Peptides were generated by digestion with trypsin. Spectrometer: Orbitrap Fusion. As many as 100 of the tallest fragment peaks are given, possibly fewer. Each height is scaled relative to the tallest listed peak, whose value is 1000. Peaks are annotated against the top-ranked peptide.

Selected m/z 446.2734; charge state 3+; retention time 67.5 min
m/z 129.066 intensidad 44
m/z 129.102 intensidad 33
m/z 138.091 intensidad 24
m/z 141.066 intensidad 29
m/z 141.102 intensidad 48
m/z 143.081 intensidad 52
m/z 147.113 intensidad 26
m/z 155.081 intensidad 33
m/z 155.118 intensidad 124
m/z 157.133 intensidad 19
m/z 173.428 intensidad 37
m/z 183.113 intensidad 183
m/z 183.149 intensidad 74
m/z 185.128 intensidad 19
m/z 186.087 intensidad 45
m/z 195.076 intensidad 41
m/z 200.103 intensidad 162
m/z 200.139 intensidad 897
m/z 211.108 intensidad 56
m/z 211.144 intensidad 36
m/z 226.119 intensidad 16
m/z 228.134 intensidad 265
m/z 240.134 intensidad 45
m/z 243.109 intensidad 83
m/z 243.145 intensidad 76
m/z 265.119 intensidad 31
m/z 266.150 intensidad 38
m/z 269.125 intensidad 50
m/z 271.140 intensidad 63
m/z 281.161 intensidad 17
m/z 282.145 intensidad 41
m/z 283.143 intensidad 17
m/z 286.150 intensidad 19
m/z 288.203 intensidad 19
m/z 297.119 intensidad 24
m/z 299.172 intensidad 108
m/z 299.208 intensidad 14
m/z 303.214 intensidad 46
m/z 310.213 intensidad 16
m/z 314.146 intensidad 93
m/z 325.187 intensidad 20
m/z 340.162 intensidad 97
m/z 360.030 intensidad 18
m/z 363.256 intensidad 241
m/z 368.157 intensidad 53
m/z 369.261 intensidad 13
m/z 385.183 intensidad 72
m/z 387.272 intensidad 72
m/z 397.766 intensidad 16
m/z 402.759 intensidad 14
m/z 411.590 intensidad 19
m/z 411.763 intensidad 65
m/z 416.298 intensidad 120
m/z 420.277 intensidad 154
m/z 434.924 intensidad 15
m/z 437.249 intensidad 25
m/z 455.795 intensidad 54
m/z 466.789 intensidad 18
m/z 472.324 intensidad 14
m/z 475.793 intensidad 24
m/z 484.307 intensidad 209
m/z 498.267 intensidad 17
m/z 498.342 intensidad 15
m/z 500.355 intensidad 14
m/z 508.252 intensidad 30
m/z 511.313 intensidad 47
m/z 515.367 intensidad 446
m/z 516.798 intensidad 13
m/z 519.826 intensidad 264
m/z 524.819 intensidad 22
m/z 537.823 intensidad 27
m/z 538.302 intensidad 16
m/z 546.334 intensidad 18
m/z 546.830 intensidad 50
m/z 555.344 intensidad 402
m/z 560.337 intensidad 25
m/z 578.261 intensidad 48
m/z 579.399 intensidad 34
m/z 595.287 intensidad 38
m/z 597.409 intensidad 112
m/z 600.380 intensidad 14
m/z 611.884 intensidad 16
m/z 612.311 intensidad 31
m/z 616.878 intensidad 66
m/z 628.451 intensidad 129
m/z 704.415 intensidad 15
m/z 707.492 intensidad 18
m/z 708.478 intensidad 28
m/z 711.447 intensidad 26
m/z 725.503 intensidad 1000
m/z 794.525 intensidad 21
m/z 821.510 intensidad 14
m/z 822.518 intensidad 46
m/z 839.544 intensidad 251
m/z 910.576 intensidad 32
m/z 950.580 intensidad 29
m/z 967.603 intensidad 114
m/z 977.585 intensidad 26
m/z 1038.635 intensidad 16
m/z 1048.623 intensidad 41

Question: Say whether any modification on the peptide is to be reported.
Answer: Nope.

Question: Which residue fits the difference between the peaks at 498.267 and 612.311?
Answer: The interval measures 114.044 and matches asparagine (N), residue mass 114.043.

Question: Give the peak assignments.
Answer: y1 at 147.113 | y2 at 303.214 | y3 at 416.298 | y4 at 515.367 | y5 at 628.451 | y6 at 725.503 | y6 2+ at 363.256 | y7 at 839.544 | y7 2+ at 420.277 | y8 at 910.576 | y8 2+ at 455.795 | y9 at 967.603 | y9 2+ at 484.307 | y10 at 1038.635 | y10 2+ at 519.826 | y11 2+ at 555.344 | y12 2+ at 611.884 | b2 at 228.134 | b3 at 299.172 | b6 at 498.267 | b7 at 612.311 | y1-H2O at 129.102 | y4-NH3 at 498.342 | y6-NH3 at 708.478 | y7-NH3 at 822.518 | y7-NH3 2+ at 411.763 | y9-NH3 at 950.580 | y9-NH3 2+ at 475.793 | y10-NH3 2+ at 511.313 | y11-NH3 2+ at 546.830 | b2-NH3 at 211.108 | b3-H2O at 281.161 | b3-NH3 at 282.145 | b7-NH3 at 595.287 | a2 at 200.139 | internal AG at 129.066 | internal AA at 143.081 | internal LA-CO at 157.133 | internal PI-CO at 183.149 | internal LA at 185.128 | internal AN at 186.087 | internal AAG at 200.103 | internal PI at 211.144 | internal GAN at 243.109 | internal AAGA at 271.140 | internal ANP at 283.143 | internal PIV at 310.213 | internal AGAN at 314.146 | internal NPI at 325.187 | internal GANP at 340.162 | internal VLR at 369.261 | internal PIVLR at 579.399

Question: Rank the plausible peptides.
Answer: NLAAGANPIVLRK 99%

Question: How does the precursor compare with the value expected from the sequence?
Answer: The error is -0.2 ppm, given a calculated m/z of 446.2735.

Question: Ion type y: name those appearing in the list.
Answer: y1, y2, y3, y4, y5, y6, y7, y8, y9, y10, y11 and y12.

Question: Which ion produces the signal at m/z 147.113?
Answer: Identity of m/z 147.113: y1 - the last residue (K), charge 1+.

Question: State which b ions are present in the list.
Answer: b2, b3, b6 and b7.